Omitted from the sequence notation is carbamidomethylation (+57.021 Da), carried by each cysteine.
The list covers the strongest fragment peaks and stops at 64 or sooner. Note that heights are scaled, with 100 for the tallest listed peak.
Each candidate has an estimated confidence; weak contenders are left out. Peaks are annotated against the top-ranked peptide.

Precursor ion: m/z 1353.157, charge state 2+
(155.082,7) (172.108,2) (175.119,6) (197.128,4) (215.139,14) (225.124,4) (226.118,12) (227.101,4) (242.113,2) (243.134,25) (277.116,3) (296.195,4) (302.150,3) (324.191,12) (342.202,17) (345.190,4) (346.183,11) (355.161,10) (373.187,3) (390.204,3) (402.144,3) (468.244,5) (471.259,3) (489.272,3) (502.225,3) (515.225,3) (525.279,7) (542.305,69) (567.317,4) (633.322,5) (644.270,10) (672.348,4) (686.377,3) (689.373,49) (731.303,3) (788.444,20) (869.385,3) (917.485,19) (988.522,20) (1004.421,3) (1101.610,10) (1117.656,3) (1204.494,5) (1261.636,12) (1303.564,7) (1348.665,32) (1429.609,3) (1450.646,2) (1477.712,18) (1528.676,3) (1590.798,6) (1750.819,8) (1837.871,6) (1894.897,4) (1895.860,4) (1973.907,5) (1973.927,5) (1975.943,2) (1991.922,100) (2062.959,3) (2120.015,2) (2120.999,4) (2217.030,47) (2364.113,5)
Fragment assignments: 155.08 = PG internal; 175.12 = y1; 197.13 = PV internal; 215.14 = a2; 225.12 = b2-H2O; 226.12 = PGA internal; 242.11 = PGS internal; 243.13 = b2; 302.15 = FPG internal; 324.19 = b3-H2O; 342.20 = b3; 346.18 = y3; 373.19 = FPGA internal; 402.14 = PGSC internal; 471.26 = b4-H2O; 489.27 = b4; 515.23 = PGSCL internal; 525.28 = y5-NH3; 542.31 = y5; 644.27 = PGSCLE internal; 672.35 = y6-NH3; 689.37 = y6; 788.44 = y7; 917.49 = y8; 988.52 = y9; 1101.61 = y10; 1261.64 = y11; 1348.67 = y12; 1477.71 = y13; 1590.80 = y14; 1750.82 = y15; 1837.87 = y16; 1894.90 = y17; 1973.93 = y18-H2O; 1991.92 = y18; 2062.96 = y19; 2217.03 = y21; 2364.11 = y22
Suggested sequence: EIVFPGAPGSCLESCLAEVFPVGNR [99%]
Mods: only the fixed ones; Elemental formula: C119H185N31O37S2; Calculated mass: 2704.2989 Da; Intensity explained: 85%; Cleavages seen: 20 of 24; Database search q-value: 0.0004; Species: Cricetulus griseus; Order taken from the database: E1-I2, P5-G6, P21-V22, G23-N24

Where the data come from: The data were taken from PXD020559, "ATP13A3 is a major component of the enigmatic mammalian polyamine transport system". Species: Cricetulus griseus. The sample: strain: CHO cells; material: cells; extract: membrane fraction. The peptides result from digestion with trypsin. Analysis was carried out on Q Exactive HF. Processing: isotope clusters collapsed and converted to charge 1; other peaks left as measured.